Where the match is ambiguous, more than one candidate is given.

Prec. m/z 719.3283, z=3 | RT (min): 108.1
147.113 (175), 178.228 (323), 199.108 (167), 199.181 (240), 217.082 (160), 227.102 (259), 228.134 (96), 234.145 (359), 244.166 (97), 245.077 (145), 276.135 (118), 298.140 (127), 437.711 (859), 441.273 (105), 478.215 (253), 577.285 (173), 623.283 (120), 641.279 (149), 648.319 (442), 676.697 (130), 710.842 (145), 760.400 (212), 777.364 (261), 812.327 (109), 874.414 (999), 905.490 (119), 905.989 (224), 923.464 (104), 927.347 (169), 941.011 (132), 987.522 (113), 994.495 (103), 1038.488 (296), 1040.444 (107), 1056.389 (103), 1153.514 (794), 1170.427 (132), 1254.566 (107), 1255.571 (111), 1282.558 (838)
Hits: {"LLDRFDYDDEPEAVEDSK": "very high, 99%"}
PTMs: none
Monoisotopic mass: 2154.9593 Da
Error: +1.7 ppm
Matched intensity: 75%
Precursor neutral mass: 2154.963 Da
Residues the ladder does not order: L1-D6, E15-D16
Fragment ions: {"147.113": "y1", "199.108": "int(EP-CO)", "199.181": "a2", "217.082": "int(DE-CO)", "227.102": "int(EP)", "234.145": "y2", "245.077": "int(DE)", "298.140": "int(PEA)", "437.711": "y8++", "478.215": "y4", "577.285": "y5", "641.279": "int(PEAVED)", "648.319": "y6", "760.400": "b6", "777.364": "y7", "874.414": "y8", "923.464": "b7", "1038.488": "b8", "1153.514": "b9", "1254.566": "a10", "1255.571": "a10 isotope", "1282.558": "b10"}

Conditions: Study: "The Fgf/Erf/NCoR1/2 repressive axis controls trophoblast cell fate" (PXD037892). organism=Mus musculus. Digestion was done with trypsin. Fragmentation mode: HCD.